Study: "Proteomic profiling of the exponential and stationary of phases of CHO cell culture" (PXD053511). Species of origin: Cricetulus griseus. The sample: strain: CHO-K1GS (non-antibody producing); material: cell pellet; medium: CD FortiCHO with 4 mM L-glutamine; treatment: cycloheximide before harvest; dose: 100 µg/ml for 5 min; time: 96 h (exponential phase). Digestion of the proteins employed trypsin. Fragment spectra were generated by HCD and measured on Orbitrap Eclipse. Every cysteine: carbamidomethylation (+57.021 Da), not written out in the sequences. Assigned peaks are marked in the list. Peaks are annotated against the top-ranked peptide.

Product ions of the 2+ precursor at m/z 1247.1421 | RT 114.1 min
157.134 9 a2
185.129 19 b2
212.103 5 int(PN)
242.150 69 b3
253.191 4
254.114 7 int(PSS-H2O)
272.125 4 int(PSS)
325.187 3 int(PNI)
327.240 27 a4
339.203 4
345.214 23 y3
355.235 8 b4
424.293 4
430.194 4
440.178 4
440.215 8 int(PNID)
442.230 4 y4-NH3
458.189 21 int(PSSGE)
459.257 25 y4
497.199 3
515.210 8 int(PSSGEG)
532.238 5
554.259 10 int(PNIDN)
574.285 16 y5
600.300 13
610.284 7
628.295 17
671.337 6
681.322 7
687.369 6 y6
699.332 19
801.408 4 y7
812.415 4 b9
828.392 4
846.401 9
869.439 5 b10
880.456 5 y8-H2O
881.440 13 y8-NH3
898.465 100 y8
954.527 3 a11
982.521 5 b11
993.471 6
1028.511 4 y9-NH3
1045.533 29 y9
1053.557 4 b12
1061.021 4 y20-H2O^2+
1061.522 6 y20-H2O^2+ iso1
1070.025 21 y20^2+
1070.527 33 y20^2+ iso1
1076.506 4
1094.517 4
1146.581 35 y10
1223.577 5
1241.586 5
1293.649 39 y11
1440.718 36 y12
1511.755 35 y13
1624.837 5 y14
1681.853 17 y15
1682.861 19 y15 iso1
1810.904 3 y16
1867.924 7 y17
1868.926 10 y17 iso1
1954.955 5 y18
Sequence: ALGLPSSGEGLAFFTFPNIDNPTK, probability 0.99
Molecular formula: C115H173N27O35
Error: +4.4 ppm
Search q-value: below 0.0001
Residues whose order the peaks leave open: A1-L2, P5-S6, P22-K24